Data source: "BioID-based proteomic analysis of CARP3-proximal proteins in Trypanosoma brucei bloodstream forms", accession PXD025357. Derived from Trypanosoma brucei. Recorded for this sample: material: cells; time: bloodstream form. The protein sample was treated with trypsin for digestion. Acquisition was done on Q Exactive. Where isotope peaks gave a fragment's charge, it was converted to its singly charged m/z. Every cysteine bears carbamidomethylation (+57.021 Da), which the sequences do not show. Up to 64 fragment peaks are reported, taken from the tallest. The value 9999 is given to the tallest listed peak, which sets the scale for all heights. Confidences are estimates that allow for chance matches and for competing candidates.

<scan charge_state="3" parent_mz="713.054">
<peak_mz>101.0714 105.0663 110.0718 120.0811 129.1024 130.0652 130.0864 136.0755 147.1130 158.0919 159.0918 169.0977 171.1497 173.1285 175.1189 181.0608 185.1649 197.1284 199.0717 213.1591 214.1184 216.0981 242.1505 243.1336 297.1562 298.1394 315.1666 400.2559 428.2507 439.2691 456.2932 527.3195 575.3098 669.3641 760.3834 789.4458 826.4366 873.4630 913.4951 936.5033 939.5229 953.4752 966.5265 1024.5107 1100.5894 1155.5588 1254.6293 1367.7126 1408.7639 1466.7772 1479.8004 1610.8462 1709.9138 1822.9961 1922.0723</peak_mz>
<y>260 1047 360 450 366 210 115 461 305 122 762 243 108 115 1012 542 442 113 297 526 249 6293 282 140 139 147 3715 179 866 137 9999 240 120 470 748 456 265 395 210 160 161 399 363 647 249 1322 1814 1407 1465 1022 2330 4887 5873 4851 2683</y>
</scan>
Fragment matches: {"175.1189": "y1 +R", "456.2932": "y4 +PAL", "669.3641": "y12^2", "1408.7639": "y13 +A", "1479.8004": "y14 +A", "1610.8462": "y15 +M", "1709.9138": "y16 +V", "1822.9961": "y17 +I", "1922.0723": "y18 +V", "216.0981": "b2 +SQ", "315.1666": "b3 +V", "428.2507": "b4 +I", "527.3195": "b5 +V", "158.0919": "y1-NH3", "439.2691": "y4-NH3", "199.0717": "b2-NH3", "297.1562": "b3-H2O", "298.1394": "b3-NH3", "400.2559": "a4", "169.0977": "internal PA", "185.1649": "internal VI-CO", "213.1591": "internal VI", "101.0714": "Q immonium"}
Best match: SQVIVMAATNRPNAIDPALR 0.99
Mods: none
Molecular formula: C91H157N29O28S
Intensity explained: 75%
Protein's organism: Trypanosoma brucei
Observed mass: 2136.140 Da